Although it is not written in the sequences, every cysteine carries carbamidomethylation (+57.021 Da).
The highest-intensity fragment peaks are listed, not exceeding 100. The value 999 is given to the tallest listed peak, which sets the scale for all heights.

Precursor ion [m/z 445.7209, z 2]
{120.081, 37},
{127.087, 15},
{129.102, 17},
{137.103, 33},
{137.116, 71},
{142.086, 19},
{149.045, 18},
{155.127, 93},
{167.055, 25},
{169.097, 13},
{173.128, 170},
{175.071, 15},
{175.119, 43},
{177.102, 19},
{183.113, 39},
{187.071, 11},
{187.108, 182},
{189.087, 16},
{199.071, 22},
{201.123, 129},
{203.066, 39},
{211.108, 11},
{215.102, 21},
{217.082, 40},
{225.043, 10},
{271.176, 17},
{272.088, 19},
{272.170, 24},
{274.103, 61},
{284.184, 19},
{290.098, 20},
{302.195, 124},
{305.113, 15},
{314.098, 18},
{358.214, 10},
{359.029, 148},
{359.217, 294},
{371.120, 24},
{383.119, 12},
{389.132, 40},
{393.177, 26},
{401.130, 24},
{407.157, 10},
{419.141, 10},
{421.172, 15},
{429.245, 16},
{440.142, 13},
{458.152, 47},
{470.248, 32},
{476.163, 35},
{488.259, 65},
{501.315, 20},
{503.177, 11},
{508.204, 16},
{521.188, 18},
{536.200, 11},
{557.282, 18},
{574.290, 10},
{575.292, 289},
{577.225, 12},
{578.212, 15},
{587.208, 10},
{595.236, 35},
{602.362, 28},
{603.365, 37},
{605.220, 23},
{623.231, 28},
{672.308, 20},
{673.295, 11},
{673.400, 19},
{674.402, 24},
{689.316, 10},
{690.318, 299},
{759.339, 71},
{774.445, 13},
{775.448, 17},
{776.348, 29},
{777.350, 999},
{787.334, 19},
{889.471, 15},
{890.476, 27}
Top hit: ISDSEGFK[Label:13C(6)15N(2)], probability 0.99
Chemical formula: C32[13C]6H59N7[15N]2O15; Theoretical neutral mass: 889.4273 Da; Precursor error: -0.0 ppm; Intensity explained: 70%; Cleavages seen: 7 of 7; Protein match: Splicing factor, proline- and glutamine-rich (SFPQ, P23246); Stretches of unproven order: none
Peak annotations: 777.35 y7; 690.32 y6; 359.22 y3; 575.29 y5; 173.13 a2; 201.12 b2; 302.20 y2; 155.13 y1; 137.12 y1-H2O; 759.34 y7-H2O; 488.26 y4; 274.10 int SEG; 389.13 int DSEG; 217.08 int SE; 203.07 int SD; 183.11 b2-H2O; 120.08 F immonium; 470.25 y4-H2O; 199.07 int SE-H2O; 290.10 int SDS; 672.31 y6-H2O; 284.18 y2-H2O; 272.09 int SDS-H2O; 557.28 y5-H2O; 189.09 int SE-CO; 175.07 int SD-CO; 421.17 int SEGF; 187.07 int EG; 673.30 y6-NH3; 419.14 int SDSE

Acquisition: Taxonomy: Homo sapiens. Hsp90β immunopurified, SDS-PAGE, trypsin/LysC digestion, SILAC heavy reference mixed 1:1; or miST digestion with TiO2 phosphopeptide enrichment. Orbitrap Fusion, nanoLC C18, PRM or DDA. Which instrument? Orbitrap Fusion.